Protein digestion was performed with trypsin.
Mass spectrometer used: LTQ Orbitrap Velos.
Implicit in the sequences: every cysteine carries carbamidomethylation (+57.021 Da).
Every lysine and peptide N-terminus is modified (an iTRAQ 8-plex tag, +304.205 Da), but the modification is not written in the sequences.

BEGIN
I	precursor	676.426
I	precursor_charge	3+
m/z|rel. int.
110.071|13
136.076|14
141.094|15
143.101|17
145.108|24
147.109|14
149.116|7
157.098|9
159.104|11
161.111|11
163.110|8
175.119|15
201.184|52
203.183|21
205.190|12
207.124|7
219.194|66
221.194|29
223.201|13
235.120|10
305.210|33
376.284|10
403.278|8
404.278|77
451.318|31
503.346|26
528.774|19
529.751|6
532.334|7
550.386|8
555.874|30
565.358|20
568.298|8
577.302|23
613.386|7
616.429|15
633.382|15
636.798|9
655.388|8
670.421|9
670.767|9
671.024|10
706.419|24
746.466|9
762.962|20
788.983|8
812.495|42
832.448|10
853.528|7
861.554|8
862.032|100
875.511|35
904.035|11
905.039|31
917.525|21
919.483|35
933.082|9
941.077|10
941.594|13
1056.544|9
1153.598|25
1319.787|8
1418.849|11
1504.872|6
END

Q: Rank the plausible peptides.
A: VVLGQ[+0.9840]DKLNK
How sure: firm

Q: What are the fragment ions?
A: [(451.318, "y(1)"), (565.358, "y(2)"), (555.874, "y(4)++"), (613.386, "y(5)++"), (706.419, "y(7)++"), (762.962, "y(8)++"), (812.495, "y(9)++"), (404.278, "b(1)"), (503.346, "b(2)"), (616.429, "b(3)"), (917.525, "b(6)"), (788.983, "b(9)++"), (376.284, "a(1)"), (670.421, "parent-H2O+++"), (305.210, "whole tag")]

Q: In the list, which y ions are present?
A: y1, y2, y4, y5, y7, y8 and y9.